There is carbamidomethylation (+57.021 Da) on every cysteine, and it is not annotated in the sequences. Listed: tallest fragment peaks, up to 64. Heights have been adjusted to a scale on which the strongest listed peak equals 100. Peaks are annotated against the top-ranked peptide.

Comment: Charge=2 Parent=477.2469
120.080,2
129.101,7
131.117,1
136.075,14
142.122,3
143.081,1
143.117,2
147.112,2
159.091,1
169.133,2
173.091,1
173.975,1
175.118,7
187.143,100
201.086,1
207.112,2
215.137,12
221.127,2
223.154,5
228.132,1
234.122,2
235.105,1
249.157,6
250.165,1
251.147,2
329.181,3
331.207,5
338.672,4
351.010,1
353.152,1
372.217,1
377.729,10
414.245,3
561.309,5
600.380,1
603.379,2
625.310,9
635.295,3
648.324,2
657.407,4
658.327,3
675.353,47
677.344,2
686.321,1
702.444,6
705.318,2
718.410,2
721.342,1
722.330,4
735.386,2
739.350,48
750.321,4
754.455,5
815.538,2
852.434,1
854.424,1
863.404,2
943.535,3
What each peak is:
120.080 F immonium
175.118 y1+
187.143 a2+
215.137 b2+
228.132 internal IN
329.181 b3+
331.207 y3+
414.245 y4-CH4SO+
561.309 y5-CH4SO+
625.310 y5+
675.353 y6-CH4SO+
722.330 y6-NH3+
739.350 y6+
852.434 y7+
Top hit: TINFM[Oxidation]GVR (prob. 0.95)
PTMs: oxidation on M5
Elemental formula: C41H68N12O12S
Monoisotopic mass: 952.4800 Da
Explained intensity: 66%
Cleavages seen: 5 of 7
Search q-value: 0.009
Neutral mass: 952.479 Da

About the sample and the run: The enzyme used for digestion was trypsin. Instrument and fragmentation method: Orbitrap Exploris 480, HCD.